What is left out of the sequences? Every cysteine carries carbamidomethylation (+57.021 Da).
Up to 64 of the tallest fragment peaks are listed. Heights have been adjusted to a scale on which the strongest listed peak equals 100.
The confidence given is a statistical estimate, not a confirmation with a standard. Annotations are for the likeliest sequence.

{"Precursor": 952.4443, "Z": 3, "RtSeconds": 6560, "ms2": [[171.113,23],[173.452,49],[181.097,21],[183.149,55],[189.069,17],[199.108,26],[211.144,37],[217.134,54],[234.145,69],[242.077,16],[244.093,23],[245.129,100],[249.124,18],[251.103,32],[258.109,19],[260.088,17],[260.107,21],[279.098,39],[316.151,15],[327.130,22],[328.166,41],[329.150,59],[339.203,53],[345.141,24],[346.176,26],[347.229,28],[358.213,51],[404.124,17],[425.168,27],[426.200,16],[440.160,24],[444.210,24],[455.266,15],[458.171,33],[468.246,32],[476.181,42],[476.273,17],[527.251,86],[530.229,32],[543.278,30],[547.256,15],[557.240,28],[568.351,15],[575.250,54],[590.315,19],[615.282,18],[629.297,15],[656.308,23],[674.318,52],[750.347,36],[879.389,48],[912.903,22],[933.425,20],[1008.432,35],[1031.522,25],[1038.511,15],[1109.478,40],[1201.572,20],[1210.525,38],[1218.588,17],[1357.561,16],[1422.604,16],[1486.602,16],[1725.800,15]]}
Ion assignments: 234.145 y2 +SK | 347.229 y3 +I | 476.273 y4 +E | 590.315 y5 +N | 750.347 y6 +C | 879.389 y7 +E | 1008.432 y8 +E | 1109.478 y9 +T | 1210.525 y10 +T | 1357.561 y11 +M(ox) | 1486.602 y12 +E | 912.903 y15^2+ +PIQ | 189.069 b2 +MG | 260.107 b3 +A | 476.181 b5 +TD | 575.250 b6 +V | 674.318 b7 +V | 1031.522 b10 +PFL | 1422.604 y12-CH4SO | 458.171 b5-H2O | 557.240 b6-H2O | 656.308 b7-H2O | 547.256 a6 | 316.151 int(TDV) | 339.203 int(PIQ) | 345.141 int(GATD) | 358.213 int(PFL) | 404.124 int(ECN) | 444.210 int(NEIS) | 455.266 int(PFLP) | 468.246 int(PIQE) | 568.351 int(PFLPI) | 615.282 int(PIQEM(ox))
Candidate: MGATDVVPFLPIQEM(ox)TTEECNEISK
Certainty: 0.99
PTMs: oxidation on M15
Elemental formula: C121H195N29O44S3
Monoisotopic mass: 2854.3075 Da
Error: +1.3 ppm
Intensity explained: 50%
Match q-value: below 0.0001
From protein: glutamate formimidoyltransferase (ftcD, D5RBK0)
Position in protein: 85-109
Measured neutral mass: 2854.311 Da
Order not fixed by the main ion series: M1-G2, T4-D5, P8-L10, P11-Q13, S24-K25

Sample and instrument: Material from Fusobacterium nucleatum subsp. nucleatum ATCC 23726 was analysed. Sample conditions: strain: ATCC 23726; material: cells; genome: NZ_CP028109.1. The digest was prepared with trypsin. Note that the data were acquired on Orbitrap Fusion with HCD fragmentation.